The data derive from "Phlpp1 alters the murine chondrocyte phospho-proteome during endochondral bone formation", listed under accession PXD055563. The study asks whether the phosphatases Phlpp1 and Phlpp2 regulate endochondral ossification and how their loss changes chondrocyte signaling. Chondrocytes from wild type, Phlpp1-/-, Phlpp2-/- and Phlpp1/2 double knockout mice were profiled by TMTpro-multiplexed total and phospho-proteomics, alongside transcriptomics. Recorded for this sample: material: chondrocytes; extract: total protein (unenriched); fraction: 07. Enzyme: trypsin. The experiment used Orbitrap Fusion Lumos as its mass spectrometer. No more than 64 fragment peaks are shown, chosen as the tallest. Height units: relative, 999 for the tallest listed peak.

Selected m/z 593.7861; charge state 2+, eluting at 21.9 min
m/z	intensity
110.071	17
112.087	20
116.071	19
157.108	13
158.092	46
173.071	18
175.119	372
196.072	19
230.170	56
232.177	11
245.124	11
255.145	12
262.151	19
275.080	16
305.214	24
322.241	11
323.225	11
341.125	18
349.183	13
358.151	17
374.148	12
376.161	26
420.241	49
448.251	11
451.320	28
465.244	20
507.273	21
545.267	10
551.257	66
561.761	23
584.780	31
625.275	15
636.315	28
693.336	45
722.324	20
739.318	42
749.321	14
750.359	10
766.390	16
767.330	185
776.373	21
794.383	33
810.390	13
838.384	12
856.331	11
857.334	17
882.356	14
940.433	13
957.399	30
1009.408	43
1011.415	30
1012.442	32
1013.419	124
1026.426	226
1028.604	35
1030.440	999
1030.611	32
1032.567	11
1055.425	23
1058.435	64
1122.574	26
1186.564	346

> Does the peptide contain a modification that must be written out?
Yes, this peptide has a TMTpro tag on the N-terminus, carbamidomethylation on C1 and carbamidomethylation on C2.

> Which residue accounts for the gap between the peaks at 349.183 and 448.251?
Taking the difference yields 99.068, in agreement with valine (V), residue mass 99.068.

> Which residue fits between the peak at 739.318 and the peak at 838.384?
Gap of 99.066 observed, consistent with residue mass 99.068 for valine (V).

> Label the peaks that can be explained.
Imm-R-NH3 112.087, y1-H2O 157.108, y1-NH3 158.092, y1 175.119, y2-NH3 245.124, y2 262.151, whole tag 305.214, y3 349.183, y4 448.251, b1 465.244, y5-NH3 545.267, precursor-H2O²⁺ 584.780, b2 625.275, y6 722.324, b3 739.318, a4 810.390, b4 838.384, b6 1012.442, precursor 1186.564

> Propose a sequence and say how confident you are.
1) (+304.21)-C(+57.02)C(+57.02)NVSSR (almost certain)

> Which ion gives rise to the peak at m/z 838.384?
The ion b4 gives the peak at m/z 838.384; it corresponds to the first 4 residues (CCNV), charge 1+.